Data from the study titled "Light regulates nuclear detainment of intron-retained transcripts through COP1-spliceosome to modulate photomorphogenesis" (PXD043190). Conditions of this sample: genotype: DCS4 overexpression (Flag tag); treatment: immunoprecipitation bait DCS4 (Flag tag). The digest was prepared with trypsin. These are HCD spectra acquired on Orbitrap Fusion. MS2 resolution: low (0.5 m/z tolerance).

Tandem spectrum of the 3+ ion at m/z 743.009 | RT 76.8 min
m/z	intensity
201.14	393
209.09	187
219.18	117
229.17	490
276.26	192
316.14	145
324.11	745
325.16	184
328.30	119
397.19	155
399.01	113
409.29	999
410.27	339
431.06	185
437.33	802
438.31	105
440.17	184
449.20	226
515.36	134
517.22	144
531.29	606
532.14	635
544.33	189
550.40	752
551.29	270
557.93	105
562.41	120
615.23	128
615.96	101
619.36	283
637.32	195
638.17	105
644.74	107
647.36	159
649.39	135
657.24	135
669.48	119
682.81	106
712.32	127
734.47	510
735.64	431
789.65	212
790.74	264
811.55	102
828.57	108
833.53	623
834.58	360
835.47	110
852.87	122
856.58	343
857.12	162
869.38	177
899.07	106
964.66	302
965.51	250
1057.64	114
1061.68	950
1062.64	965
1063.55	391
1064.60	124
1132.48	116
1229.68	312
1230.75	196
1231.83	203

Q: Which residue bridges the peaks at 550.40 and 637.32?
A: A residue mass of 87.03, that of serine (S), matches the observed gap of 86.92.

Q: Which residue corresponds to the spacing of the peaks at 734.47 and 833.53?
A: The difference is 99.06, which corresponds to valine (V), residue mass 99.07.

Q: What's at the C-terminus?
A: Lysine [K].

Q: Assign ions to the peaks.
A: {"y2 +EK": 276.26, "y5 +ELE": 647.36, "y6 +S": 734.47, "y7 +V": 833.53, "y8 +M": 964.66, "y9 +P": 1061.68, "y9(2+)": 531.29, "y11 +PA": 1229.68, "b2 +(-17.03)-QP": 209.09, "b4 +DL": 437.33, "b5 +L": 550.40, "b6 +S": 637.32, "y10-H2O(2+)": 557.93, "b6-H2O": 619.36, "b4 iso1": 438.31, "b5 iso1": 551.29, "b6 iso1": 638.17, "y7 iso1": 834.58, "y11 iso1": 1230.75}

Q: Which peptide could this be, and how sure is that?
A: (-17.03)-QPDLLSMDDPAPMVSELEEK
Estimated confidence: 99%

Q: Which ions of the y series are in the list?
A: y2, y5, y6, y7, y8, y9 and y11.

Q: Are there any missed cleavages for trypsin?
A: There are none.

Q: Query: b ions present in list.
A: b2, b4, b5 and b6.

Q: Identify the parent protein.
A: Putative clathrin assembly protein At5g35200 (At5g35200, Q9LHS0), residues 357 to 376 (other genes whose proteins hold it: 1).